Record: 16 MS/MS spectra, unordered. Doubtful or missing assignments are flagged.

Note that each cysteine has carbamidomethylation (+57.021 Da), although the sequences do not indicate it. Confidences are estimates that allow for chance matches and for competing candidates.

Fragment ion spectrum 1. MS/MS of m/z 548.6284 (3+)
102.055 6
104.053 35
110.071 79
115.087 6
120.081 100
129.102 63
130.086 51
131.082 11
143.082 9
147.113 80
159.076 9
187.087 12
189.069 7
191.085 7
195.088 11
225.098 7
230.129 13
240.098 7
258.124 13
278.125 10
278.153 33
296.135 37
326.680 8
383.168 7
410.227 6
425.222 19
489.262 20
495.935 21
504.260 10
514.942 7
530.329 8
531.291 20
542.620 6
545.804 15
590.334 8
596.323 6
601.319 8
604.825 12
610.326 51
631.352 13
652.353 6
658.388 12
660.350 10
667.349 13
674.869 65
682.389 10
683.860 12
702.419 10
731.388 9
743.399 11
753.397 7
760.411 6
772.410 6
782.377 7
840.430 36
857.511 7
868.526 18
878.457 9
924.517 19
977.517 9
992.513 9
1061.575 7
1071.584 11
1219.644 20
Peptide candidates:
#1 TGHSLRPLDIEFMK [80%]
#2 TGHSLRPLDLEFMK [15%]
Observed mass: 1642.863 Da
Identified fragments (best match):
  102.06 immonium E
  104.05 immonium M
  110.07 immonium H
  120.08 immonium F
  129.10 y1-H2O
  130.09 y1-NH3
  131.08 a2
  147.11 y1
  159.08 b2
  195.09 internal GH
  225.10 internal HS
  278.13 b3-H2O
  278.15 y2
  296.14 b3
  326.68 b6²⁺
  383.17 b4
  425.22 y3
  489.26 b9²⁺
  495.94 y12³⁺
  514.94 y13³⁺
  542.62 parent-H2O³⁺
  545.80 b10²⁺
  601.32 b11-H2O²⁺
  610.33 b11²⁺
  631.35 y10²⁺
  652.35 b6
  667.35 y5
  674.87 y11²⁺
  683.86 b12²⁺
  731.39 b7-H2O
  743.40 y12²⁺
  782.38 y6
  977.52 b9
  992.51 y8
  1219.64 b11

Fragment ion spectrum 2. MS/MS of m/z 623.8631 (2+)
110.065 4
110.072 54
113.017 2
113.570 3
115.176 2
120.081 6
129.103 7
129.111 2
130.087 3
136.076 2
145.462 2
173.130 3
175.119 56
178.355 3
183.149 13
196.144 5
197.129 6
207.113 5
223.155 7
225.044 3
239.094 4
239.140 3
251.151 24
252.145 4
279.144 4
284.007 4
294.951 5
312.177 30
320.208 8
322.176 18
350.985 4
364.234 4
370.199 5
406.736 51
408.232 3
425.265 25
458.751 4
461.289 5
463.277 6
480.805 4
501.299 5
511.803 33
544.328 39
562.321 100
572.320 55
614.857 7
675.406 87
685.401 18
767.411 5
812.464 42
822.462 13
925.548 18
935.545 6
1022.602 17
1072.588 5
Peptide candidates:
#1 (-17.03)-QLPLHLHLHR [99%]
Modifications: cyclisation to pyroglutamate on the N-terminus
Intensity explained: 86%
Protein: Mitochondrial mRNA pseudouridine synthase RPUSD3 (RPUSD3, Q6P087)
Observed mass: 1245.712 Da
Identified fragments:
  110.07 immonium H
  175.12 y1
  197.13 a2
  207.11 b2-H2O
  223.16 internal LH-CO
  251.15 internal LH
  312.18 y2
  322.18 b3
  364.23 internal LHL
  406.74 y6²⁺
  408.23 y3-NH3
  425.27 y3
  461.29 internal LPLH
  463.28 y7²⁺
  511.80 y8²⁺
  544.33 a5
  562.32 y4
  572.32 b5
  614.86 parent-H2O²⁺
  675.41 y5
  685.40 b6
  812.46 y6
  822.46 b7
  925.55 y7
  935.55 b8
  1022.60 y8

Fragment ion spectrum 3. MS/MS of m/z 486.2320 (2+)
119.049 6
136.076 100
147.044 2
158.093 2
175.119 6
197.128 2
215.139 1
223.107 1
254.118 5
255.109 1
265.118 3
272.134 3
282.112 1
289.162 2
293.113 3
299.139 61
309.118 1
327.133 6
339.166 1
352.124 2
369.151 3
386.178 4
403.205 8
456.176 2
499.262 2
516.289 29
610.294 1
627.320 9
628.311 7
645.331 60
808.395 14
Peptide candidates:
#1 YYELNNR [99%]
Modifications: none
Intensity explained: 92%
Observed mass: 970.449 Da
Identified fragments:
  136.08 immonium Y
  158.09 y1-NH3
  175.12 y1
  265.12 internal YE-CO
  272.13 y2-NH3
  289.16 y2
  293.11 internal YE
  299.14 a2
  327.13 b2
  386.18 y3-NH3
  403.21 y3
  456.18 b3
  499.26 y4-NH3
  516.29 y4
  627.32 y5-H2O
  628.31 y5-NH3
  645.33 y5
  808.40 y6

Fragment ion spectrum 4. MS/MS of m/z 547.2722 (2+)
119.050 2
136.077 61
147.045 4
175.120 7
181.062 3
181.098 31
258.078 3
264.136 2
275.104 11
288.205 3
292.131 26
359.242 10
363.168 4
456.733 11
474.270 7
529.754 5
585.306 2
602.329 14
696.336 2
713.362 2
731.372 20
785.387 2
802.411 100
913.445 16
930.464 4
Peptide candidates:
#1 YQAEQDALR [99%]
Modifications: none
Intensity explained: 86%
Protein: Cilia- and flagella-associated protein 45 (CFAP45, Q9UL16)
Observed mass: 1092.530 Da
Identified fragments:
  136.08 immonium Y
  175.12 y1
  264.14 a2
  275.10 b2-NH3
  288.21 y2
  292.13 b2
  359.24 y3
  363.17 b3
  456.73 y8-H2O²⁺
  474.27 y4
  585.31 y5-NH3
  602.33 y5
  713.36 y6-H2O
  731.37 y6
  785.39 y7-NH3
  802.41 y7
  913.45 y8-NH3
  930.46 y8

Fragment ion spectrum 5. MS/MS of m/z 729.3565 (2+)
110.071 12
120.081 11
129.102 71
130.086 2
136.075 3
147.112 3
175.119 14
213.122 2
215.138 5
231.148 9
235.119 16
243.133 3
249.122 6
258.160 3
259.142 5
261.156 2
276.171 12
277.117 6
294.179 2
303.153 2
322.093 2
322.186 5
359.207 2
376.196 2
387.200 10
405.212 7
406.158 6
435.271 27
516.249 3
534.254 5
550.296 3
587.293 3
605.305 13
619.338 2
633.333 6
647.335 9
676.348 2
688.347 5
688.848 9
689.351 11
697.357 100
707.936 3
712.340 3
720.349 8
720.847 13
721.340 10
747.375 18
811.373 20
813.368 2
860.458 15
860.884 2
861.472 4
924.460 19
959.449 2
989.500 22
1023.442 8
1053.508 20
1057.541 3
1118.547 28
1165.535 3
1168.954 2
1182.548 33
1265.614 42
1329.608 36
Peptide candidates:
#1 KFEELNM(+15.99)DLFR [99%]
Modifications: oxidation on M7
Intensity explained: 69%
Protein: Endoplasmic reticulum chaperone BiP (HSPA5, P11021)
Observed mass: 1456.698 Da
Identified fragments:
  120.08 immonium F
  175.12 y1
  258.16 b2-H2O
  259.14 b2-NH3
  276.17 b2
  322.19 y2
  387.20 b3-H2O
  405.21 b3
  406.16 internal FEE
  435.27 y3
  516.25 b4-H2O
  534.25 b4
  550.30 y4
  633.33 y5-CH4SO
  647.34 b5
  697.36 parent-CH4SO²⁺
  720.35 parent-H2O²⁺
  720.85 parent-NH3²⁺
  747.38 y6-CH4SO
  811.37 y6
  860.46 y7-CH4SO
  924.46 y7
  959.45 b8-CH4SO
  989.50 y8-CH4SO
  1023.44 b8
  1053.51 y8
  1118.55 y9-CH4SO
  1182.55 y9
  1265.61 y10-CH4SO
  1329.61 y10

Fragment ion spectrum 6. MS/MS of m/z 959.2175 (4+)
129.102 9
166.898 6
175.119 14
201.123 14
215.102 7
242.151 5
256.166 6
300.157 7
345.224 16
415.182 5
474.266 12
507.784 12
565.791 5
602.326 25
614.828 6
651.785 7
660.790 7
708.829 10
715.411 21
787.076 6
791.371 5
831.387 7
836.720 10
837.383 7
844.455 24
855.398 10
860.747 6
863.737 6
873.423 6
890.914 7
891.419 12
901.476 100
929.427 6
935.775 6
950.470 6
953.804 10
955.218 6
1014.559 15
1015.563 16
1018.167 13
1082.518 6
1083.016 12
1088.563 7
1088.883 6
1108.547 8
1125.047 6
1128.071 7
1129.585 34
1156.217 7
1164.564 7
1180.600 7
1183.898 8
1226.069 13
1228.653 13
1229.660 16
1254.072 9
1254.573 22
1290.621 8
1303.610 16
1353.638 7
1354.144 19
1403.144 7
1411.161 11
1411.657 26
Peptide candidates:
#1 Q(+0.98)DAEQPTRYETLFQALDRNGDGVVDIGELQEGLR [75%]
#2 QDAEQPTRYETLFQALDRN(+0.98)GDGVVDIGELQEGLR [5%]
#3 QDAEQ(+0.98)PTRYETLFQALDRNGDGVVDIGELQEGLR [5%]
Protein: Mitochondrial adenyl nucleotide antiporter SLC25A24 (SLC25A24, Q6NUK1)
Observed mass: 3832.841 Da
Identified fragments (best match):
  175.12 y1
  215.10 internal VD
  242.15 internal LQ
  256.17 internal GVV
  300.16 internal ALD
  345.22 y3
  415.18 internal DIGE
  474.27 y4
  507.78 y9²⁺
  602.33 y5
  614.83 y11²⁺
  651.79 b11-H2O²⁺
  660.79 b11²⁺
  715.41 y6
  844.46 y7
  901.48 y8
  1014.56 y9
  1015.56 y9 13C
  1082.52 b18²⁺
  1083.02 b18²⁺ 13C
  1129.59 y10
  1228.65 y11
  1229.66 y11 13C
  1254.07 b22²⁺
  1254.57 b22²⁺ 13C
  1303.61 b23²⁺

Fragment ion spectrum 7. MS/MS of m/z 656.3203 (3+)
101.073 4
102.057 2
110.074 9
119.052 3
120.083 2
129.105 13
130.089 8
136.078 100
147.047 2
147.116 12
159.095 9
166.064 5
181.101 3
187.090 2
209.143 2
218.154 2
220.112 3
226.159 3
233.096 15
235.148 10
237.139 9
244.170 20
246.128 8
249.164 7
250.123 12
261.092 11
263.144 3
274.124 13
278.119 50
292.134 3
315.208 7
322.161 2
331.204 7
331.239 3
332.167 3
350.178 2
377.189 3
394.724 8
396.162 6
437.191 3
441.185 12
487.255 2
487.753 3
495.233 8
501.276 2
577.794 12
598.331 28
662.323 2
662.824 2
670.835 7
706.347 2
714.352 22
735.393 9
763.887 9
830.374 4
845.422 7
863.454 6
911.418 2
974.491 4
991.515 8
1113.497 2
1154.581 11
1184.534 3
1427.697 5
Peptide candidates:
#1 YNYVSWYQQ(+0.98)HPGKAPK [90%]
#2 YNYVSWYQ(+0.98)QHPGKAPK [5%]
Modifications: deamidation on Q9
Intensity explained: 61%
Observed mass: 1965.939 Da
Identified fragments (best match):
  110.07 immonium H
  130.09 y1-NH3
  136.08 immonium Y
  147.12 y1
  159.10 immonium W
  244.17 y2
  250.12 a2
  261.09 b2-NH3
  278.12 b2
  315.21 y3
  441.19 b3
  487.75 y9-NH3²⁺
  577.79 y10²⁺
  662.32 y11-NH3²⁺
  662.82 y11-NH3²⁺ 13C
  670.84 y11²⁺
  714.35 y12²⁺
  763.89 y13²⁺
  845.42 y14²⁺
  974.49 y9-NH3
  991.52 y9
  1154.58 y10
  1427.70 y12

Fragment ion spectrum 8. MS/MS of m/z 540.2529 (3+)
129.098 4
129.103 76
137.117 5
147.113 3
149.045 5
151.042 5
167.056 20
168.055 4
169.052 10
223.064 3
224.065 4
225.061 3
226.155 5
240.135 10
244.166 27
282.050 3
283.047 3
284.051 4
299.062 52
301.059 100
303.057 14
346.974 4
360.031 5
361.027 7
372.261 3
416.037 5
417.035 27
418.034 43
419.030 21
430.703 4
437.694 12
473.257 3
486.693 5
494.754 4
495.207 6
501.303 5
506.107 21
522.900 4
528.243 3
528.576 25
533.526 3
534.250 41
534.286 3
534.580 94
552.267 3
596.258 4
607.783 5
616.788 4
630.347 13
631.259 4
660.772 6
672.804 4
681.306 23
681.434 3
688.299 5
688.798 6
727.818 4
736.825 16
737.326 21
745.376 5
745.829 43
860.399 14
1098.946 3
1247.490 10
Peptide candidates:
#1 KEEEN(+0.98)KDDEEKPK [99%]
Modifications: deamidation on N5
Intensity explained: 52%
Protein: Putative heat shock protein HSP 90-beta 2 (HSP90AB2P, Q58FF8)
Observed mass: 1617.737 Da
Identified fragments:
  129.10 y1-H2O
  147.11 y1
  226.16 y2-H2O
  240.14 b2-H2O
  244.17 y2
  372.26 y3
  430.70 y7²⁺
  437.69 b7²⁺
  486.69 b8-NH3²⁺
  494.75 y8²⁺
  495.21 b8²⁺
  501.30 y4
  534.25 parent-H2O³⁺
  534.58 parent-NH3³⁺
  552.27 y9²⁺
  607.78 y10-H2O²⁺
  616.79 y10²⁺
  630.35 y5
  631.26 b5
  681.31 y11²⁺
  688.30 b11²⁺
  688.80 b11²⁺ 13C
  727.82 b12-H2O²⁺
  736.83 b12²⁺
  737.33 b12²⁺ 13C
  745.38 y6
  745.83 y12²⁺
  860.40 y7
  1247.49 b10

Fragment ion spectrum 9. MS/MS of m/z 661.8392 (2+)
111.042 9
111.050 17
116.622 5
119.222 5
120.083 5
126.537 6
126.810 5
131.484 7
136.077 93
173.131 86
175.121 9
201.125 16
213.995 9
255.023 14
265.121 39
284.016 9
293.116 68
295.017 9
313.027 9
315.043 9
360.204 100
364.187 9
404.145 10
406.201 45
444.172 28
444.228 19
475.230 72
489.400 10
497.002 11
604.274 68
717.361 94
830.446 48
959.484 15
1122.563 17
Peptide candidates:
#1 SIYELLEN(+0.98)GQR [98%]
Modifications: deamidation on N8
Intensity explained: 80%
Protein: Stimulator of interferon genes protein (STING1, Q86WV6)
Observed mass: 1321.664 Da
Identified fragments:
  136.08 immonium Y
  173.13 a2
  175.12 y1
  201.13 b2
  265.12 internal YE-CO
  293.12 internal YE
  360.20 y3
  364.19 b3
  406.20 internal IYE
  475.23 y4
  604.27 y5
  717.36 y6
  830.45 y7
  959.48 y8
  1122.56 y9

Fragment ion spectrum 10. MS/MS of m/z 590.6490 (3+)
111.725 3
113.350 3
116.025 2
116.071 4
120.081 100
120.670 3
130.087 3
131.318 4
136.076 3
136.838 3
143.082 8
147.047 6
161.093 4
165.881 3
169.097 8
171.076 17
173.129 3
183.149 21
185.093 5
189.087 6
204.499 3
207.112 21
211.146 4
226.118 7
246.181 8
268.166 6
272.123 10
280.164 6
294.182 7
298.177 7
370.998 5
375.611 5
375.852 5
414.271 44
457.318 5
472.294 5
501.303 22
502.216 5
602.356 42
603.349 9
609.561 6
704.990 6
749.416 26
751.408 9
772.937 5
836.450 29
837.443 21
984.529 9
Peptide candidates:
#1 STTPISSLFSFTSPAVK [90%]
Modifications: none
Intensity explained: 67%
Protein: Mothers against decapentaplegic homolog 9 (SMAD9, O15198)
Observed mass: 1768.925 Da
Identified fragments:
  120.08 immonium F
  130.09 y1-NH3
  161.09 a2
  169.10 internal PA
  171.08 b2-H2O
  183.15 internal PI-CO
  185.09 internal SP
  189.09 b2
  211.15 internal PI
  246.18 y2
  268.17 internal PAV
  272.12 b3-H2O
  280.16 internal PIS-H2O
  298.18 internal PIS
  414.27 y4
  501.30 y5
  602.36 y6
  749.42 y7
  836.45 y8

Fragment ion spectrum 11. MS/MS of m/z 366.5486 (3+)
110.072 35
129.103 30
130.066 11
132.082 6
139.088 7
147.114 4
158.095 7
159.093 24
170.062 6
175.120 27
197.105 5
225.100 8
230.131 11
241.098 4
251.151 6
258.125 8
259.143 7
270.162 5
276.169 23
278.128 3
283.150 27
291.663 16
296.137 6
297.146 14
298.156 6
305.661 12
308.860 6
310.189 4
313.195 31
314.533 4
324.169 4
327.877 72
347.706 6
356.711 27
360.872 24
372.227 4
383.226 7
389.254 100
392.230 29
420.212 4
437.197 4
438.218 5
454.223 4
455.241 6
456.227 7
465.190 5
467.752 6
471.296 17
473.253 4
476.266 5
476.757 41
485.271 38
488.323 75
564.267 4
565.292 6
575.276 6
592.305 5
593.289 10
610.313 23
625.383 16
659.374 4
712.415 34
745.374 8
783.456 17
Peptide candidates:
#1 KWASHVLTR [99%]
Modifications: none
Intensity explained: 73%
Protein: Cilia- and flagella-associated protein 45 (CFAP45, Q9UL16)
Observed mass: 1096.624 Da
Identified fragments:
  110.07 immonium H
  158.10 b2²⁺
  159.09 immonium W
  175.12 y1
  197.11 internal SH-CO
  225.10 internal SH
  230.13 internal WA-CO
  258.13 internal WA
  259.14 y2-NH3
  276.17 y2
  278.13 internal ASH-H2O
  296.14 internal ASH
  297.15 b5-NH3²⁺
  298.16 b2-NH3
  305.66 b5²⁺
  313.20 y5²⁺
  324.17 internal SHV
  347.71 y6-H2O²⁺
  356.71 y6²⁺
  360.87 parent-NH3³⁺
  372.23 y3-NH3
  383.23 y7-H2O²⁺
  389.25 y3
  392.23 y7²⁺
  455.24 b4-H2O
  456.23 b4-NH3
  471.30 y4-NH3
  473.25 b4
  476.27 y8-H2O²⁺
  476.76 y8-NH3²⁺
  485.27 y8²⁺
  488.32 y4
  592.31 b5-H2O
  593.29 b5-NH3
  610.31 b5
  625.38 y5
  712.42 y6
  783.46 y7

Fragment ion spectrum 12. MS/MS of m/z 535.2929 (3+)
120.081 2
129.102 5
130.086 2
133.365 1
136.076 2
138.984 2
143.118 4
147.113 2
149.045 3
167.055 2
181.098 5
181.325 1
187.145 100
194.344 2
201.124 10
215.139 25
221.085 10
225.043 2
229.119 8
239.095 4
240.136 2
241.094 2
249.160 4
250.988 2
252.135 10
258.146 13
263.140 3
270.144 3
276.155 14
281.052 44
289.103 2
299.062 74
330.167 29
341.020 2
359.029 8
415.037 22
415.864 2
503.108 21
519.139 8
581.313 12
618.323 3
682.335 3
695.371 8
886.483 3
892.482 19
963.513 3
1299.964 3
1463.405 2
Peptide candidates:
#1 TLDLPTAPLYKDEK [99%]
Modifications: none
Intensity explained: 52%
Protein: Ubiquitin carboxyl-terminal hydrolase 39 (USP39, Q53GS9)
Observed mass: 1602.857 Da
Identified fragments:
  129.10 y1-H2O
  130.09 y1-NH3
  136.08 immonium Y
  147.11 y1
  187.15 a2
  201.12 internal LD-CO
  215.14 b2
  229.12 internal LD
  252.14 internal PTA-H2O
  258.15 y2-H2O
  270.14 internal PTA
  276.16 y2
  330.17 b3
  581.31 y10²⁺
  682.34 y5
  695.37 y12²⁺
  892.48 y7
  963.51 y8

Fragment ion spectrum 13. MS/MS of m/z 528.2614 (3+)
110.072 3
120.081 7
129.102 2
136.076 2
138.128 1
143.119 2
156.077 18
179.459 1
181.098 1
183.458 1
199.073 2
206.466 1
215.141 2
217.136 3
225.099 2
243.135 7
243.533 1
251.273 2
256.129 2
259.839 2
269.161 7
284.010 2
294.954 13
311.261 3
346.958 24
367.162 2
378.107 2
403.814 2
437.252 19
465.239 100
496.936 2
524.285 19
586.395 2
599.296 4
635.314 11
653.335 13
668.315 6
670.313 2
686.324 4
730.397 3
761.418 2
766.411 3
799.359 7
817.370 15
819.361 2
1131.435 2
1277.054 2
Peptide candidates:
#1 SHLNFSMLESPALH [99%]
Modifications: none
Intensity explained: 41%
Protein: Nuclear pore complex protein Nup153 (NUP153, P49790)
Observed mass: 1581.762 Da
Identified fragments:
  110.07 immonium H
  120.08 immonium F
  156.08 y1
  215.14 internal LE-CO
  225.10 b2
  243.14 internal LE
  256.13 internal SPA
  269.16 y2
  437.25 y4
  524.29 y5
  599.30 b5
  635.31 y6-H2O
  668.32 b6-H2O
  686.32 b6
  766.41 y7
  799.36 b7-H2O
  817.37 b7

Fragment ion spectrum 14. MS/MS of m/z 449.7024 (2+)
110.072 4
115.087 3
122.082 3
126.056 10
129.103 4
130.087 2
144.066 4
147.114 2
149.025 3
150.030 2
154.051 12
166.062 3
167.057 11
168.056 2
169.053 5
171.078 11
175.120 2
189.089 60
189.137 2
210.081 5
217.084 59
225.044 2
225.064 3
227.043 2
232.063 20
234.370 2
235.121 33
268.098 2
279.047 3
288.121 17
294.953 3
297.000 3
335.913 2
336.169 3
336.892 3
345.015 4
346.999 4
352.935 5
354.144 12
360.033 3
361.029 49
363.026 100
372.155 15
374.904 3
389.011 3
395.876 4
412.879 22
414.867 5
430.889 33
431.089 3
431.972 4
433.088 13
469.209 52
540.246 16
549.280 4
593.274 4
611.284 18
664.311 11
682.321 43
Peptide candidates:
#1 SEAAAPHTD [99%]
Modifications: none
Intensity explained: 47%
Protein: DNA repair protein complementing XP-C cells (XPC, Q01831)
Observed mass: 897.390 Da
Identified fragments:
  110.07 immonium H
  189.09 a2
  217.08 b2
  235.12 internal PH
  288.12 b3
  336.17 internal PHT
  354.14 y3-H2O
  372.16 y3
  469.21 y4
  540.25 y5
  593.27 y6-H2O
  611.28 y6
  664.31 b7
  682.32 y7

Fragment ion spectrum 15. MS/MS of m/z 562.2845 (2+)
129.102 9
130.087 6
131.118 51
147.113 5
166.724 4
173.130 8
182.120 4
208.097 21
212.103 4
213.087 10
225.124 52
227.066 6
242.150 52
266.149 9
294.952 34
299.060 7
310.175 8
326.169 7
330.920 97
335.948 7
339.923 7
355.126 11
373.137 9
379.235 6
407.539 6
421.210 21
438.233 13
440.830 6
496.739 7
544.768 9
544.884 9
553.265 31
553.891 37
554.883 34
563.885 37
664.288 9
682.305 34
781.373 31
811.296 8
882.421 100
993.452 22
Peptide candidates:
#1 LQTVEDQYK [99%]
Modifications: none
Intensity explained: 50%
Protein: Angiopoietin-related protein 3 (ANGPTL3, Q9Y5C1)
Observed mass: 1122.554 Da
Identified fragments:
  129.10 y1-H2O
  130.09 y1-NH3
  147.11 y1
  225.12 b2-NH3
  242.15 b2
  310.18 y2
  326.17 b3-NH3
  355.13 internal EDQ-H2O
  373.14 internal EDQ
  421.21 y3-NH3
  438.23 y3
  496.74 y8-H2O²⁺
  553.27 y4
  664.29 y5-H2O
  682.31 y5
  781.37 y6
  882.42 y7
  993.45 y8-NH3

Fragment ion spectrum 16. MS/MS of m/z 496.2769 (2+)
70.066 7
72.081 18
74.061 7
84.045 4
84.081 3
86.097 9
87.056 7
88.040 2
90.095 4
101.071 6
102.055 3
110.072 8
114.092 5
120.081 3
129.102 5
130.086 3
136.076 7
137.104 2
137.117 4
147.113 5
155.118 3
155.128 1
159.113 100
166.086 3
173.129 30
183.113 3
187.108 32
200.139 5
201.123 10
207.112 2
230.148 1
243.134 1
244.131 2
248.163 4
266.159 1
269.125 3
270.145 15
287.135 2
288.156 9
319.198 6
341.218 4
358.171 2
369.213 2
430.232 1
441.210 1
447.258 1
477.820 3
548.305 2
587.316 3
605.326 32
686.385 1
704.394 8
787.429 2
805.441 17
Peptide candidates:
#1 SVTVGTQATK [99%]
Modifications: none
Intensity explained: 79%
Protein: Nardilysin (NRDC, O43847)
Observed mass: 990.539 Da
Identified fragments:
  72.08 immonium V
  74.06 immonium T
  84.05 immonium Q-NH3
  84.08 immonium K-NH3
  101.07 immonium Q
  129.10 y1-H2O
  130.09 y1-NH3
  147.11 y1
  159.11 a2
  173.13 internal VT-CO
  183.11 internal VT-H2O
  187.11 b2
  201.12 internal VT
  230.15 y2-H2O
  248.16 y2
  269.13 internal GTQ-H2O
  270.15 b3-H2O
  287.14 internal GTQ
  288.16 b3
  319.20 y3
  358.17 internal GTQA
  369.21 b4-H2O
  430.23 y4-NH3
  447.26 y4
  548.31 y5
  587.32 y6-H2O
  605.33 y6
  686.39 y7-H2O
  704.39 y7
  787.43 y8-H2O
  805.44 y8

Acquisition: This one is from Homo sapiens. Method used for fragmentation: HCD.